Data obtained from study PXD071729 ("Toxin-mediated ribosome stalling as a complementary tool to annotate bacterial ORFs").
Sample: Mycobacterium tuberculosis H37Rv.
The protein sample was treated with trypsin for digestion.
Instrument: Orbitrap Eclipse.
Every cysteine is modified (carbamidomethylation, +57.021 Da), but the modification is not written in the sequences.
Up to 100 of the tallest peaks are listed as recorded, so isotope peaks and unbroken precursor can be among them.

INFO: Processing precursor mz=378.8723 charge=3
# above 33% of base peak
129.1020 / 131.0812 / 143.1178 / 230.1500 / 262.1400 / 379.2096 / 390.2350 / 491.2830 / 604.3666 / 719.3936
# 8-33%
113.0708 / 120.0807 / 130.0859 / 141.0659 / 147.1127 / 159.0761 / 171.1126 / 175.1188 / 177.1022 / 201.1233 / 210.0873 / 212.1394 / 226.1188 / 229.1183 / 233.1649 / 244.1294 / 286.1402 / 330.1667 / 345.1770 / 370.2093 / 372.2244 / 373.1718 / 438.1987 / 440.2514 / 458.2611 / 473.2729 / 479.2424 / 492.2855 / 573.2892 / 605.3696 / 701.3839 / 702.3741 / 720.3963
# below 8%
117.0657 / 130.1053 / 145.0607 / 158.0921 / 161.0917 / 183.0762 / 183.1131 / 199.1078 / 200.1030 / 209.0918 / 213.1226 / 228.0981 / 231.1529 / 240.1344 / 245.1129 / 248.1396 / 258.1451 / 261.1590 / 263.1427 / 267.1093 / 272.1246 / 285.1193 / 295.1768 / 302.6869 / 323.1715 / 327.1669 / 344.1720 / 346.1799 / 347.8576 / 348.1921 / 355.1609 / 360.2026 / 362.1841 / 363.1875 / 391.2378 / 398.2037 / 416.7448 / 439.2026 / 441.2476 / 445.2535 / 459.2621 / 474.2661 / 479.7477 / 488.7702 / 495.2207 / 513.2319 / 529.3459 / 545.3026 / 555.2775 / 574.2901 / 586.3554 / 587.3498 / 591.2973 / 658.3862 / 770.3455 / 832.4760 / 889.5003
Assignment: GTSGIDLTKDK (99%)
Modified residues: none
Molecular formula: C47H83N13O19
Monoisotopic mass: 1133.5928 Da
Backbone bonds with an ion: 9 of 10
Protein: Chaperone protein DnaK (dnaK, P9WMJ9)
Position in protein: 218-228
Protein's organism: Mycobacterium tuberculosis
Stretches of unproven order: G1-T2
Explained peaks:
internal SG-CO 117.0657
y1-H2O 129.1020
y1-NH3 130.0859
y1-H2O 13C 130.1053
a2 131.0812
b2-H2O 141.0659
internal GI-CO 143.1178
internal SG 145.0607
y1 147.1127
b2 159.0761
internal GI 171.1126
internal ID-CO 201.1233
internal TK-H2O 212.1394
b3-H2O 228.0981
internal ID 229.1183
internal TK 230.1500
internal TK 13C 231.1529
internal SGI-H2O 240.1344
y2-H2O 244.1294
y2-NH3 245.1129
internal SGI 258.1451
y2 262.1400
y2 13C 263.1427
b4-H2O 285.1193
internal GID 286.1402
y5^2+ 302.6869
internal TKD-H2O 327.1669
internal DLT 330.1667
internal TKD 345.1770
internal TKD 13C 346.1799
y6^2+ 360.2026
y3-H2O 372.2244
internal SGID 373.1718
y3 390.2350
y3 13C 391.2378
b5-H2O 398.2037
y7^2+ 416.7448
y8^2+ 445.2535
internal DLTK 458.2611
internal DLTK 13C 459.2621
y4-H2O 473.2729
y9^2+ 488.7702
y4 491.2830
y4 13C 492.2855
b6-H2O 513.2319
y5-H2O 586.3554
y5 604.3666
y5 13C 605.3696
y6-H2O 701.3839
y6-NH3 702.3741
y6 719.3936
y6 13C 720.3963
y7 832.4760
y8 889.5003